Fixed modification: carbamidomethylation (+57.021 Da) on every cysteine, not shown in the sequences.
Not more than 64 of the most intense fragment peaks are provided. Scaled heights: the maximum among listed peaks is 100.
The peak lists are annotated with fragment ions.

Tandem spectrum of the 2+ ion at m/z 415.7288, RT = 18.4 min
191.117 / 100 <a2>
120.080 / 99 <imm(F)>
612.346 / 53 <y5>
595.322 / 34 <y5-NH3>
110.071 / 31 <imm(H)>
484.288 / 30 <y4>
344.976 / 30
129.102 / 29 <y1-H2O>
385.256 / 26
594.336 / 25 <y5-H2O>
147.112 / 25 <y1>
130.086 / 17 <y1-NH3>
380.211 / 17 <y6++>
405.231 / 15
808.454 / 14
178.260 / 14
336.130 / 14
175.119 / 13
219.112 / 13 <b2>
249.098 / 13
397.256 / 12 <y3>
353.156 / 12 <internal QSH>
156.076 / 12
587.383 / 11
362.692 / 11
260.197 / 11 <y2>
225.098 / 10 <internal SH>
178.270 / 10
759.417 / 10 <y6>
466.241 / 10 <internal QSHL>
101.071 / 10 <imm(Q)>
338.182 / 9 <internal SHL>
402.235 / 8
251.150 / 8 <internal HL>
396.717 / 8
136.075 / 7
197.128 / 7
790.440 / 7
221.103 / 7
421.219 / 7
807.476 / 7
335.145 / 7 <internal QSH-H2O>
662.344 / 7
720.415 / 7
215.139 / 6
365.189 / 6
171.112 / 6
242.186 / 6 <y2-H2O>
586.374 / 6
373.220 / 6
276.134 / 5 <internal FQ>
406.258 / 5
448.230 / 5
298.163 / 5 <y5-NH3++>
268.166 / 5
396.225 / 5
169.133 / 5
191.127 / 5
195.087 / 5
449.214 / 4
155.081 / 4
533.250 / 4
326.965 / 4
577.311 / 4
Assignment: AFQSHLK
Probability: 99%
Not ruled out: none
Modifications: none; Mass error: -1.9 ppm; Explained intensity: 63%; Precursor neutral mass: 829.443 Da; Stretches of unproven order: none

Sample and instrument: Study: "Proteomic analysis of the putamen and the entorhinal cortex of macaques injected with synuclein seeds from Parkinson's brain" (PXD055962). Conditions of this sample: organism: Papio (baboon). Protease used: trypsin. MS/MS on Orbitrap Fusion Lumos, fragmentation by HCD.